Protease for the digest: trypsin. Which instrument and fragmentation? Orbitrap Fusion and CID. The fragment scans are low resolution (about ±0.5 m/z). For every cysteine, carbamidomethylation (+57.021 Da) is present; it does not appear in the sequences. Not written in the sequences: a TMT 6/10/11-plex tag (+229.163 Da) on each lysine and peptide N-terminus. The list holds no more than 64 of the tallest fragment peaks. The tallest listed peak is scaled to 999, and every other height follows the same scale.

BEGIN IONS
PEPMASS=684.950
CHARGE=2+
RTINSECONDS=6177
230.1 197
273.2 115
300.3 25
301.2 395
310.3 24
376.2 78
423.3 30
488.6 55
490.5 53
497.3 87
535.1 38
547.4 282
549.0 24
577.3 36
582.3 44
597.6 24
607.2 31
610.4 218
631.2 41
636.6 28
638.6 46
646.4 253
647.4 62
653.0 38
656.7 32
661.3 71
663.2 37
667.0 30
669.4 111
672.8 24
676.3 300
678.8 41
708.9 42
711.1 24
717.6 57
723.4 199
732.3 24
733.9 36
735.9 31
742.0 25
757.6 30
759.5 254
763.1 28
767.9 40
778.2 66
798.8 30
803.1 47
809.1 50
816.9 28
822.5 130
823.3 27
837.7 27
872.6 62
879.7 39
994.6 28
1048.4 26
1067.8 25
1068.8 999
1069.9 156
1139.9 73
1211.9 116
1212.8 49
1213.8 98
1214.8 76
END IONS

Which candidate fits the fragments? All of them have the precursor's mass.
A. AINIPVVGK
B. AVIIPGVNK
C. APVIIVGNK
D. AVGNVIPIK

Option C. Matched b and y ions stand at 6 for A, 8 for B, 14 for C and 5 for D.

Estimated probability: 0.99
Fragment annotation: a1 at 273.2; b1 at 301.2; y1 at 376.2; b3 at 497.3; y3 at 547.4; b4 at 610.4; y4 at 646.4; y4 isotope at 647.4; p-H2O++ at 676.3; b5 at 723.4; y5 at 759.5; b6 at 822.5; y6 at 872.6; b7 at 879.7; y8 at 1068.8; y8 isotope at 1069.9